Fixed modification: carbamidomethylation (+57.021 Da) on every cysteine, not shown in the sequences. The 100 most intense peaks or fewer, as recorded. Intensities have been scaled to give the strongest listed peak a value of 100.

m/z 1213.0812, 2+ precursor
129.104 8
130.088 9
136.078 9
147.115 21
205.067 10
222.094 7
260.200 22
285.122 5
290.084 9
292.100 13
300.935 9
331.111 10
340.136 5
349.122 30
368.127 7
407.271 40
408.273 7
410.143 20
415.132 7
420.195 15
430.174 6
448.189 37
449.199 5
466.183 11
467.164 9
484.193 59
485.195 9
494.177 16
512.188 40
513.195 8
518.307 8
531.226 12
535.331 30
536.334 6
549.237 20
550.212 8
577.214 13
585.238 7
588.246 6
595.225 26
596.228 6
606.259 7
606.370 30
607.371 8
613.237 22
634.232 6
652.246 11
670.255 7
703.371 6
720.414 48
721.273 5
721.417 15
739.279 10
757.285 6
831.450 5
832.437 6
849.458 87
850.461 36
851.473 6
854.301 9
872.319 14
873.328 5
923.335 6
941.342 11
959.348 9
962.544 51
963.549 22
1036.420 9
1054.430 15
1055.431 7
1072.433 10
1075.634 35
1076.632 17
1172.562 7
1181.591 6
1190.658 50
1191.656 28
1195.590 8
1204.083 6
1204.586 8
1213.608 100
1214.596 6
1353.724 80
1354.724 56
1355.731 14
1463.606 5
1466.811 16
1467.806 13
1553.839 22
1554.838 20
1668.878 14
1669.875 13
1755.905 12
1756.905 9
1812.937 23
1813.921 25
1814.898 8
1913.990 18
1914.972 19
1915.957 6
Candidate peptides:
1. SGM(ox)GYTGSDSIYDLIENAQFIK (confident)
Modified residues: oxidation on M3
Chemical formula: C106H161N25O38S
Calculated mass: 2424.1155 Da
Mass error: +13.3 ppm
Explained intensity: 78%
Backbone bonds with an ion: 19 of 21
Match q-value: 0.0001
Observed mass: 2424.148 Da
Assigned peaks: 147.115 y1, 260.200 y2, 407.271 y3, 535.331 y4, 606.370 y5, 720.414 y6, 849.458 y7, 962.544 y8, 1075.634 y9, 1190.658 y10, 1353.724 y11, 1466.811 y12, 1553.839 y13, 1668.878 y14, 1755.905 y15, 1812.937 y16, 1913.990 y17, 292.100 b3, 349.122 b4, 512.188 b5, 613.237 b6, 670.255 b7, 757.285 b8, 872.319 b9, 959.348 b10, 1072.433 b11, 129.104 y1-H2O, 130.088 y1-NH3, 518.307 y4-NH3, 831.450 y7-H2O, 832.437 y7-NH3, 285.122 b4-CH4SO, 331.111 b4-H2O, 448.189 b5-CH4SO, 494.177 b5-H2O, 549.237 b6-CH4SO, 595.225 b6-H2O, 606.259 b7-CH4SO, 652.246 b7-H2O, 739.279 b8-H2O, 941.342 b10-H2O, 1054.430 b11-H2O, 484.193 a5, 585.238 a6, 1204.083 precursor-H2O++, 205.067 internal GM(ox), 136.078 imm. Y, 408.273 y3 isotope, 485.195 a5 isotope, 513.195 b5 isotope, 536.334 y4 isotope, 596.228 b6-H2O isotope, 607.371 y5 isotope, 721.417 y6 isotope, 850.461 y7 isotope, 873.328 b9 isotope, 963.549 y8 isotope, 1055.431 b11-H2O isotope, 1076.632 y9 isotope, 1191.656 y10 isotope, 1204.586 precursor-H2O++ isotope, 1354.724 y11 isotope, 1355.731 y11 2nd isotope, 1467.806 y12 isotope, 1554.838 y13 isotope, 1669.875 y14 isotope, 1756.905 y15 isotope

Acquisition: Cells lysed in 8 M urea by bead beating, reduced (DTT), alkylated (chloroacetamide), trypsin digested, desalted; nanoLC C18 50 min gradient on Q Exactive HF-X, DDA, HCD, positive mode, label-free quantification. Digestion was done with trypsin. The mass spectrometer used was Q Exactive HF-X, with HCD as the fragmentation method.